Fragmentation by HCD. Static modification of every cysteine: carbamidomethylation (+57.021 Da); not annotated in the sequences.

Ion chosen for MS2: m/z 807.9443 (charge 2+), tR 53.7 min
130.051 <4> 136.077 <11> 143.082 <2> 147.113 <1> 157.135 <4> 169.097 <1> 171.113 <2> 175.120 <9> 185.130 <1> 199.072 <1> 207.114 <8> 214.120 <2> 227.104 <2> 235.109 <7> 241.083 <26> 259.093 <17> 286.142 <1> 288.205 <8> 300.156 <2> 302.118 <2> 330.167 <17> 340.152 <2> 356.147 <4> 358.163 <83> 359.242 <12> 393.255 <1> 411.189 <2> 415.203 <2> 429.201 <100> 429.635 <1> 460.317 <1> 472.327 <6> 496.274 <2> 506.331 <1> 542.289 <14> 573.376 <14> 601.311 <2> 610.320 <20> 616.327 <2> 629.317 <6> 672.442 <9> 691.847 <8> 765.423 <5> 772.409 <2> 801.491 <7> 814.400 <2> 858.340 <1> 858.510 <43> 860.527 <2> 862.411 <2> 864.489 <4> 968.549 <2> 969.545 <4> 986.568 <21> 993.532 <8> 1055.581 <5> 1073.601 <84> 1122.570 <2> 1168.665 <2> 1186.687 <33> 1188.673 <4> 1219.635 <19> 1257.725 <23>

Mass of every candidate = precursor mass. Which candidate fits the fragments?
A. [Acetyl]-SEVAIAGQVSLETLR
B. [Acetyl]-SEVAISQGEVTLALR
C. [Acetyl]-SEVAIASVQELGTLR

B - [Acetyl]-SEVAISQGEVTLALR.

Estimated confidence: confident
Peaks accounted for: y1 175.120, y2 288.205, y3 359.242, y4 472.327, y5 573.376, y6 672.442, y7 801.491, y8 858.510, y9 986.568, y10 1073.601, y11 1186.687, y12 1257.725, b1 130.051, b2 259.093, b3 358.163, b4 429.201, b5 542.289, b6 629.317, b8 814.400, y9-H2O 968.549, y9-NH3 969.545, y10-H2O 1055.581, y11-H2O 1168.665, b2-H2O 241.083, b3-H2O 340.152, b4-H2O 411.189, a3 330.167, int(AI-CO) 157.135, int(VA) 171.113, int(AI) 185.130, int(GEV) 286.142, int(EVA) 300.156